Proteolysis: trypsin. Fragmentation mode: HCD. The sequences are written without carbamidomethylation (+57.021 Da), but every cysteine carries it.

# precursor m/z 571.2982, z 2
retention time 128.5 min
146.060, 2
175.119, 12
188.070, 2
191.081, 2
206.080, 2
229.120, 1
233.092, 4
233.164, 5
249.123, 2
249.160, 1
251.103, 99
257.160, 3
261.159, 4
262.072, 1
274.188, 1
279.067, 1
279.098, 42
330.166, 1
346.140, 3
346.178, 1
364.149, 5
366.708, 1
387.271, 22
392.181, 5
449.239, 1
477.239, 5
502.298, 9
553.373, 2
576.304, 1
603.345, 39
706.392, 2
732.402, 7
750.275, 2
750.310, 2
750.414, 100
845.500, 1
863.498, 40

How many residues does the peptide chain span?
A total of 9 residues.

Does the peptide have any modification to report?
No, none to report.

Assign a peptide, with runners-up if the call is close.
DYIFTDLVR, confident, 99%

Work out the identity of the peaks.
175.12	y1
229.12	int DL
233.16	int IF-CO
249.12	int FT
251.10	a2
257.16	y2-NH3
261.16	int IF
274.19	y2
279.10	b2
330.17	int TDL
346.14	int FTD-H2O
364.15	int FTD
366.71	y6-H2O 2+
387.27	y3
392.18	b3
502.30	y4
603.35	y5
732.40	y6-H2O
750.41	y6
863.50	y7

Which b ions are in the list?
b2 and b3.

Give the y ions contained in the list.
y1, y2, y3, y4, y5, y6 and y7.